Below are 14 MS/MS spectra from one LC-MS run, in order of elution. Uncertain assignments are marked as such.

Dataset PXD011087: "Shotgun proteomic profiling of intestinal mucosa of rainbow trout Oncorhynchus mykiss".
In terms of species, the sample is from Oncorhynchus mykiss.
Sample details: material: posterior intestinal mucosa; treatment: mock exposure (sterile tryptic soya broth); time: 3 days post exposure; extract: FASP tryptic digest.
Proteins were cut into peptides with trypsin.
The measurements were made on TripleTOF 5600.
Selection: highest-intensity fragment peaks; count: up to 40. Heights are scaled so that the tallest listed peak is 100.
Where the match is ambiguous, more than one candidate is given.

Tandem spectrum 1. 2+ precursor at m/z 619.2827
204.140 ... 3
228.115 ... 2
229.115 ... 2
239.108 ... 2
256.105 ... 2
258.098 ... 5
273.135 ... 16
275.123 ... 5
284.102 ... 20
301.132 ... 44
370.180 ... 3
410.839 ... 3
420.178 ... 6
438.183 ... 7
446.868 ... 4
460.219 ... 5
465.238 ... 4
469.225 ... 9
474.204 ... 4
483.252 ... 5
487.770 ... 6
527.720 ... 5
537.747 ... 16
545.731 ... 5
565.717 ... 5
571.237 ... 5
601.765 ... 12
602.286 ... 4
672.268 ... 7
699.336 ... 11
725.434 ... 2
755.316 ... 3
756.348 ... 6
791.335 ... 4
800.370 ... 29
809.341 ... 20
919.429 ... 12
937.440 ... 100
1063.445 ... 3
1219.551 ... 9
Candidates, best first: unassigned

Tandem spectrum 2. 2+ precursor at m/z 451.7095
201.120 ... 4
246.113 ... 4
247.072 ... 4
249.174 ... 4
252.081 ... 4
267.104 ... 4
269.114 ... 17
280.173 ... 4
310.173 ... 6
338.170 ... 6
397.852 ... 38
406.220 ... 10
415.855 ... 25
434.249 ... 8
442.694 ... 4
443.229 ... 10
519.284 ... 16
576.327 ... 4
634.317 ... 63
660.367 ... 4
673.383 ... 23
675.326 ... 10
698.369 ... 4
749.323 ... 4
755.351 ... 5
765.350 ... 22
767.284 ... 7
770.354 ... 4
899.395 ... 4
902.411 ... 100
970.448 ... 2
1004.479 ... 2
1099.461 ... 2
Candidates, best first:
#1 HMDLSSGR (80%)
Interpreted peaks: y5 (519.284), y6 +D (634.317), y7 +M (765.350), parent (902.411)

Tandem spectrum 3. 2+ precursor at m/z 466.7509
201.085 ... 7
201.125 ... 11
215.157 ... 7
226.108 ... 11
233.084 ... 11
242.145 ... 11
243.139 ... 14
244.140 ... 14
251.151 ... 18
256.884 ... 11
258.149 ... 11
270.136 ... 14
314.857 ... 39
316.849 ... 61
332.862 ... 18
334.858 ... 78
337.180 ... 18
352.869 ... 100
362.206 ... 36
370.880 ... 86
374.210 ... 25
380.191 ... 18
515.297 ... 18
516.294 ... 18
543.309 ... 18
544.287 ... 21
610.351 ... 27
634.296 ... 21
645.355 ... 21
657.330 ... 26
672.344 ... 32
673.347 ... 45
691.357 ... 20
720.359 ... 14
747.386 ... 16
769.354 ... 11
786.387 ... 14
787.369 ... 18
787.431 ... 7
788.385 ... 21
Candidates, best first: no confident match

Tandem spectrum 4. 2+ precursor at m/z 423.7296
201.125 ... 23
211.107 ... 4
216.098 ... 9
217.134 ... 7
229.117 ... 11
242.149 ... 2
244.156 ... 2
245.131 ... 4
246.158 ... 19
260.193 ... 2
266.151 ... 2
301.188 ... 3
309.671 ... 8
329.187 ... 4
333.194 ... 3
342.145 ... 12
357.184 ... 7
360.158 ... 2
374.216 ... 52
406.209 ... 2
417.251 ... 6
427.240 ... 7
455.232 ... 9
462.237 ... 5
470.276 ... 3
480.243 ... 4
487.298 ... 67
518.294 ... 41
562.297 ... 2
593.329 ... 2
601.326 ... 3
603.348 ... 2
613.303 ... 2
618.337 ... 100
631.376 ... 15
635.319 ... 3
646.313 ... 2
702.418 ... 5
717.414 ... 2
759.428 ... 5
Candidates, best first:
#1 EVMLQAR (90%)
Chemical formula: C35H63N11O11S
Monoisotopic mass: 845.4429 Da
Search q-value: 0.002
Interpreted peaks: y2 +AR (246.158), y3 +Q (374.216), y4 +L (487.298), y4^2 (244.156), y5 +M (618.337), y5^2 (309.671), y6 +V (717.414), b2 +EV (229.117), b3 +M (360.158), y3-NH3 (357.184), y4-NH3 (470.276), b2-H2O (211.107), b3-H2O (342.145), b4-H2O (455.232), a2 (201.125), internal LQ (242.149), internal ML (245.131)

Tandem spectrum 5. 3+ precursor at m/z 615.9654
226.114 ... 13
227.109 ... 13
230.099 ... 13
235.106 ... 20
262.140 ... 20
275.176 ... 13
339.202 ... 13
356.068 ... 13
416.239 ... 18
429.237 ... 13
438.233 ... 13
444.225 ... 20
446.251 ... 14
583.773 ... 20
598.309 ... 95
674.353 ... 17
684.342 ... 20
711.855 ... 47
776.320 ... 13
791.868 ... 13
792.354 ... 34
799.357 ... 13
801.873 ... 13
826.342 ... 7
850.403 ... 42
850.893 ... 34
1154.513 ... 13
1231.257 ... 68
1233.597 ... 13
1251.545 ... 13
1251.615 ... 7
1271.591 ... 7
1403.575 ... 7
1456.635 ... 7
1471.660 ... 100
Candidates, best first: not identified

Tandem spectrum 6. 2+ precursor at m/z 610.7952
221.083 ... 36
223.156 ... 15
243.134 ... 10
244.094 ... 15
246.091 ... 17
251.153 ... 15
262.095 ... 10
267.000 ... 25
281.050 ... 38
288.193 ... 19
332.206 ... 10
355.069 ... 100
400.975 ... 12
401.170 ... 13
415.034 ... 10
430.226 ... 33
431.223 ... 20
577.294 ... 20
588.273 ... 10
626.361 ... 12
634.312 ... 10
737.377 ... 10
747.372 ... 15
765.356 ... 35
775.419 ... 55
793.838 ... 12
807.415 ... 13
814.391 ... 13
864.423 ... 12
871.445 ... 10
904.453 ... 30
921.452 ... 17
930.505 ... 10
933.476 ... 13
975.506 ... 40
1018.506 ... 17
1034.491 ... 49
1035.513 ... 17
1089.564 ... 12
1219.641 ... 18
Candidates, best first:
#1 MNAESEIEAVK (75%)
Interpreted peaks: y7 (775.419), y8 +E (904.453), y9 +A (975.506), b2 +MN (246.091)

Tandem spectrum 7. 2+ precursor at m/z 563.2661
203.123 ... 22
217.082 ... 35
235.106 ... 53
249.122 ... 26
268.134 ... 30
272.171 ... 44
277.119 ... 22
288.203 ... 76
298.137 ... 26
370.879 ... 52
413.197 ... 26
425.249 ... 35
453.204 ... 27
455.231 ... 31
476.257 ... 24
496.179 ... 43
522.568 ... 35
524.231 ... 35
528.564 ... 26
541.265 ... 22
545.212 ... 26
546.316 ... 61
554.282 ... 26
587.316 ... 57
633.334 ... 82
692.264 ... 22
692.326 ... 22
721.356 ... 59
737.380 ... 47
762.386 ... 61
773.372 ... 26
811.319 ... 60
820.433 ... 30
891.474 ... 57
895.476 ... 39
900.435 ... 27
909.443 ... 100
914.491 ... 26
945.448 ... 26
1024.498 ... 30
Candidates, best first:
#1 TDFEAC[+57.0215]LAAK (65%)
Interpreted peaks: y6 (633.334), y7 +E (762.386), y8 +F (909.443), y8^2 (455.231), b2 +TD (217.082)

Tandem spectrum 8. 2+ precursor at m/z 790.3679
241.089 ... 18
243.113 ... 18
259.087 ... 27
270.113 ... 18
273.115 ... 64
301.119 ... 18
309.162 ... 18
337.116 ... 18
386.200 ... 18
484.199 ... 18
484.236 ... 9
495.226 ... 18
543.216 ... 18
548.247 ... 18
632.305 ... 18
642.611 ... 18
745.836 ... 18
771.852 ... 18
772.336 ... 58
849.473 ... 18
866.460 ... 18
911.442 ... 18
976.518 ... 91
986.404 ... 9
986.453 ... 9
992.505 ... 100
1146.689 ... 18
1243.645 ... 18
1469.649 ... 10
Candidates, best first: no confident match

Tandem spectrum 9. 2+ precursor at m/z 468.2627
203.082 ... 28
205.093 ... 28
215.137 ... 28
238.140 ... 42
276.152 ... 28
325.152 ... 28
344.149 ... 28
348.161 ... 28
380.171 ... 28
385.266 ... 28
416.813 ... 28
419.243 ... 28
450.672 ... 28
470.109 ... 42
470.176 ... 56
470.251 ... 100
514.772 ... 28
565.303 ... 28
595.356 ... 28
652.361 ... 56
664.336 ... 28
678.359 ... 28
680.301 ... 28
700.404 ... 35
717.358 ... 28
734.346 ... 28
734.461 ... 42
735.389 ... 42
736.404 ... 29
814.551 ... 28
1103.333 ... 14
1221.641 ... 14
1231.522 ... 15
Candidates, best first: no reliable match

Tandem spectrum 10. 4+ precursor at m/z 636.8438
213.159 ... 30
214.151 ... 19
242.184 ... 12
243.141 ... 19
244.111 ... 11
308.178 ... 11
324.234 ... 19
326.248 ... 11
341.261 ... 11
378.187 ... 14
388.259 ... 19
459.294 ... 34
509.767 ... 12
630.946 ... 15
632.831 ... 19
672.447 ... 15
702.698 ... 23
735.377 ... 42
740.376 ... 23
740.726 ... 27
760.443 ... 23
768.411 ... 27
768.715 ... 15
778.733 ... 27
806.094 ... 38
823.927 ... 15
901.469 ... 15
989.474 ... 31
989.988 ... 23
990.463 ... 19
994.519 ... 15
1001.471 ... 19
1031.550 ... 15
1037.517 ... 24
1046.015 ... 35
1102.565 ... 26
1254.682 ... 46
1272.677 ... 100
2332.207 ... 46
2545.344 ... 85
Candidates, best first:
#1 VLLAC[+57.0215]LKYSSHLGQHLRTEYR (60%)
Interpreted peaks: y8 (1102.565), y16^2 (994.519), y18^3 +AC[+57.0215] (740.376), y19 +L (2332.207), b2 +VL (213.159), b3 +L (326.248), b11 (1272.677), b9-NH3 (1031.550), b11-H2O (1254.682)

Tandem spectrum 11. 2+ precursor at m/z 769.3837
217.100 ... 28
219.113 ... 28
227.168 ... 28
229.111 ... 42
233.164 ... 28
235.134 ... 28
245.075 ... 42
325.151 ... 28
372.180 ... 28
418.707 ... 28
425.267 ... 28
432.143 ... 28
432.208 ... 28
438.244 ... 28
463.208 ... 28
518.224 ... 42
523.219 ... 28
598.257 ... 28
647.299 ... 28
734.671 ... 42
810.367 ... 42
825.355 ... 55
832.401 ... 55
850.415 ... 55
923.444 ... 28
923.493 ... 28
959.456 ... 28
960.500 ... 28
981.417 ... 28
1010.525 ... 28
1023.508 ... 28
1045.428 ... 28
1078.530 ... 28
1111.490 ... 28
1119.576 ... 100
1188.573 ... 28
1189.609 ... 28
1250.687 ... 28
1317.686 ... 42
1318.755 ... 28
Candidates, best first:
#1 GYPTPVITWSSSDK (70%)
Interpreted peaks: y7 (810.367), y8 +I (923.444), y10 +PV (1119.576), y12 +PT (1317.686), b11 (1189.609)

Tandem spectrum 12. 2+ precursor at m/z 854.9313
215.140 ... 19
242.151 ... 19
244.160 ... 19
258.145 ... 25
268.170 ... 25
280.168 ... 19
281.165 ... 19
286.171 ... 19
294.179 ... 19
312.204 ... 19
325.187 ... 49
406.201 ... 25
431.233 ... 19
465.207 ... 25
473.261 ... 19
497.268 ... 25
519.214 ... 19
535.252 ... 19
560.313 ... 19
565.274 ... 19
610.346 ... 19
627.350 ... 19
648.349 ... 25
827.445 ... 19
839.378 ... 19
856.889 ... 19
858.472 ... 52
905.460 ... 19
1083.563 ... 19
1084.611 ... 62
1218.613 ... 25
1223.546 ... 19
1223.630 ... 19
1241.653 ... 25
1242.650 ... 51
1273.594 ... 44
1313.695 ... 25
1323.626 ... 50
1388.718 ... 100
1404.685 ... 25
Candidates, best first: unassigned

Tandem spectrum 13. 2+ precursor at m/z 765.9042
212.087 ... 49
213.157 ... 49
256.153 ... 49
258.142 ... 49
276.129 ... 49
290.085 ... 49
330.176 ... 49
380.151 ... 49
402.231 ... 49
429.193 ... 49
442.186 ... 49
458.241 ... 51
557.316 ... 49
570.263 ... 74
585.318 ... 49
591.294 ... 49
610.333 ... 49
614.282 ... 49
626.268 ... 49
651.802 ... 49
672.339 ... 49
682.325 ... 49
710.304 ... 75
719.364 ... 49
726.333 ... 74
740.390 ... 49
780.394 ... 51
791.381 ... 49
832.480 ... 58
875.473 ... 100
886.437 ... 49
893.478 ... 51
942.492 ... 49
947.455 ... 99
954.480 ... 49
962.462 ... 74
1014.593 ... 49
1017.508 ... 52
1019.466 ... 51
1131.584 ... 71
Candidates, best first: unknown

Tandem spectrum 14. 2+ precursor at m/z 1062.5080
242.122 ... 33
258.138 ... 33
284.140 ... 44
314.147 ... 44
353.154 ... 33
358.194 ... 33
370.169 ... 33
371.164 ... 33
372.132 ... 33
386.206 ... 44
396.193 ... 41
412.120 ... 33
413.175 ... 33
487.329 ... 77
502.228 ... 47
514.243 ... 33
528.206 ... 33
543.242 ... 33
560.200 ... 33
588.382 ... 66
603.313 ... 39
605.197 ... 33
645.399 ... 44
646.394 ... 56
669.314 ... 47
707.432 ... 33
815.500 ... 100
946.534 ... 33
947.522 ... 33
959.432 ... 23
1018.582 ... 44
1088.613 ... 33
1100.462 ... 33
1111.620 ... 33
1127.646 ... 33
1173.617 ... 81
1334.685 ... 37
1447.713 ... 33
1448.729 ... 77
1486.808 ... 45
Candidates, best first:
#1 VSGGGMGMGGGMGAAMGLGTGGLIK (90%)
Chemical formula: C86H150N26O28S4
Monoisotopic mass: 2122.9996 Da
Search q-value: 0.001
From protein: IF rod domain-containing protein (A0A8C7QN49)
Interpreted peaks: y5 (487.329), y6 +T (588.382), y7 +G (645.399), y9 +GL (815.500), y10 +M (946.534), y12 +AA (1088.613), y17 (1447.713), y13-H2O (1127.646)